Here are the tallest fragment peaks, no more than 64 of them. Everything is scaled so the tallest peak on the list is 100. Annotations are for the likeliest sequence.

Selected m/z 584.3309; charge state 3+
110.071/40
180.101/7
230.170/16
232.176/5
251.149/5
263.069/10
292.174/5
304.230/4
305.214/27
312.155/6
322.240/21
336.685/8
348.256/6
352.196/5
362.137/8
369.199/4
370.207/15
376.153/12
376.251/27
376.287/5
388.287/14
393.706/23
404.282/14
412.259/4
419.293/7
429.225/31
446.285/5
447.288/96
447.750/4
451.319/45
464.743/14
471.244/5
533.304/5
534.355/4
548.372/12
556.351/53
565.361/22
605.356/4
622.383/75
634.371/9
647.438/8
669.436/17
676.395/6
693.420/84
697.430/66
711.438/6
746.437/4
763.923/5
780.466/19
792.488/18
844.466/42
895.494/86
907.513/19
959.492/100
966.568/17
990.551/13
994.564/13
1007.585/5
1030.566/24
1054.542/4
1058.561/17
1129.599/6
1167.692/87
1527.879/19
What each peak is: [(451.319, "y1"), (565.361, "y2"), (622.383, "y3"), (693.420, "y4"), (792.488, "y5"), (907.513, "y6"), (1054.542, "y7"), (376.251, "b1"), (447.288, "b2"), (697.430, "b4"), (844.466, "b5"), (959.492, "b6"), (1058.561, "b7"), (1129.599, "b8"), (605.356, "y3-17"), (676.395, "y4-17"), (990.551, "y7-64"), (780.466, "b5-64"), (895.494, "b6-64"), (471.244, "b6-18^2"), (994.564, "b7-64"), (348.256, "a1"), (419.293, "a2"), (556.351, "a3"), (669.436, "a4"), (1030.566, "a7"), (251.149, "int. HL"), (263.069, "int. M(+15.99)D"), (362.137, "int. M(+15.99)DV"), (376.153, "int. LM(+15.99)D"), (110.071, "imm H"), (305.214, "intact tag")]
Candidate: (+304.21)-AAHLM(+15.99)DVAGNK(+304.21), 0.99
Precursor error: +0.9 ppm
Intensity explained: 71%
Measured neutral mass: 1749.971 Da

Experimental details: The sample originates from Mus musculus. Proteins were proteolysed with trypsin. Run on Orbitrap Fusion Lumos.